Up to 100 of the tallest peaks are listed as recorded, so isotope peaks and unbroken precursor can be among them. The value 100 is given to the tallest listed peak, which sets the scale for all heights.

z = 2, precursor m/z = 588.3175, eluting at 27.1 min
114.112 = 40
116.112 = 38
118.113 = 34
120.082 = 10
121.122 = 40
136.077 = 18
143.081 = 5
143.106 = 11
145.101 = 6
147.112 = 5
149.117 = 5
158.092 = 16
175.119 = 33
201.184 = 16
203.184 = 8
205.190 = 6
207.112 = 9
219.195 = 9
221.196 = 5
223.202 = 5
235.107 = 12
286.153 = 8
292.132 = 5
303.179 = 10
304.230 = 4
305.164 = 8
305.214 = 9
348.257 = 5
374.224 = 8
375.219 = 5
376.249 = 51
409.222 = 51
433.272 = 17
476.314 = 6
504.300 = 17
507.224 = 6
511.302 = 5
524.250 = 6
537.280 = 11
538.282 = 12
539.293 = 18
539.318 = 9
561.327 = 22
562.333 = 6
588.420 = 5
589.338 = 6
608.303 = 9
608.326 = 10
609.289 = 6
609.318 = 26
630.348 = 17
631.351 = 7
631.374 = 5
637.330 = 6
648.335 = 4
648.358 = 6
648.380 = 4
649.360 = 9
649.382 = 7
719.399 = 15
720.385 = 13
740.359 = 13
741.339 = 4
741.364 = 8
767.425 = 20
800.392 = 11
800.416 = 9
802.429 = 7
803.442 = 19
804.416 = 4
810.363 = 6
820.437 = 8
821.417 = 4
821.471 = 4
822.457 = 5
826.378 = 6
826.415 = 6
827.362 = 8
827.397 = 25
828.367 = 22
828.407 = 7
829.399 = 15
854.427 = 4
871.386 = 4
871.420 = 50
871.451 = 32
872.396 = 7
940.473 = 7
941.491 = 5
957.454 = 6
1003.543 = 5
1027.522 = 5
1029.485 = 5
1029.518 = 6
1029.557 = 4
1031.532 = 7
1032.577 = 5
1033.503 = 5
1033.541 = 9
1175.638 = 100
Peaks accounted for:
mz,ion
114.112,reporter
116.112,reporter
118.113,reporter
121.122,reporter
136.077,immonium Y
158.092,y1-NH3
175.119,y1
305.164,y2-NH3
305.214,cleaved tag
348.257,a1
376.249,b1
409.222,y3
507.224,y4-NH3
524.250,y4
539.318,b2
637.330,y5
767.425,b4
800.392,y6
1175.638,p
First choice: [iTRAQ8plex]-AYIDSFR
Est. probability: 95%
Calculated mass: 1174.6289 Da; Mass error: -7.2 ppm; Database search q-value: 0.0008; Protein match: Aspartate--tRNA ligase, cytoplasmic (DARS1, A0ABI7YHC1); Protein positions: 454-460

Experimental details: Sample species: Felis catus. Sample details: time: 7 days post-infection. Digestion of the proteins employed trypsin. The measurements were made on TripleTOF 5600.